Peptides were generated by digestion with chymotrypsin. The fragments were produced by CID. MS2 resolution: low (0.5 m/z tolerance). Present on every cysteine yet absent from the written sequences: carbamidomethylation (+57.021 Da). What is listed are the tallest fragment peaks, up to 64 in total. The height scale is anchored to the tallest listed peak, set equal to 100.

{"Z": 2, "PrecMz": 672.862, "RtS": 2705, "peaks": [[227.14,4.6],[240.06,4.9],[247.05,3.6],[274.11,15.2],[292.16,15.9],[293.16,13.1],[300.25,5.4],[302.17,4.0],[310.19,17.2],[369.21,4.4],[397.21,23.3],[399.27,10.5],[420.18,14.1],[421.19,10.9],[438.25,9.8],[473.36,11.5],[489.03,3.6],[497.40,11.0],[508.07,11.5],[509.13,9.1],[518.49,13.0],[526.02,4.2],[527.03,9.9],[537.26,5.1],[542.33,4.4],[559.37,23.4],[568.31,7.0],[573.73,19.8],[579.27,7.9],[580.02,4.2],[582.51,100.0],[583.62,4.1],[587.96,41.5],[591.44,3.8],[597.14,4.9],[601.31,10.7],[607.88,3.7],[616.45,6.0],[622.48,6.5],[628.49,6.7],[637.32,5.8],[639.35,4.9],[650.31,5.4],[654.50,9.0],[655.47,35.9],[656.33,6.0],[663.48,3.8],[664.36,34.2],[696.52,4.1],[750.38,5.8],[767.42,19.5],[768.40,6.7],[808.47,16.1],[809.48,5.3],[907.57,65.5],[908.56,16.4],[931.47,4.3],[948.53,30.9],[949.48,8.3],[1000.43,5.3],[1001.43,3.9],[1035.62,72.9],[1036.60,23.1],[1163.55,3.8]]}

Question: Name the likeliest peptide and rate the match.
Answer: {"LGPEPKSVVQQY": 0.99}

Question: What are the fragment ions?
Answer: y2 = 310.19; y3 = 438.25; y4 = 537.26; y8 = 948.53; y10++ = 587.96; y11++ = 616.45; b4 = 397.21; b6 = 622.48; b8 = 808.47; b9 = 907.57; b10 = 1035.62; b10++ = 518.49; b11 = 1163.55; b11++ = 582.51; y2-H2O = 292.16; y3-H2O = 420.18; y8-NH3 = 931.47; a4 = 369.21; precursor-H2O++ = 664.36; b8 iso1 = 809.48; b9 iso1 = 908.56; y8 iso1 = 949.48; b10 iso1 = 1036.60

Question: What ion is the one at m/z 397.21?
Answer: The peak at m/z 397.21 belongs to b4, i.e. the first 4 residues (LGPE), charge 1+.

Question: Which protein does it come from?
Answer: Lysosomal alpha-glucosidase (GAA, P10253), residues 343 to 354.

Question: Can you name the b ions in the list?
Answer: b4, b6, b8, b9, b10 and b11.

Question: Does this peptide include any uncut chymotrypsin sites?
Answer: The peptide has 1, after L1.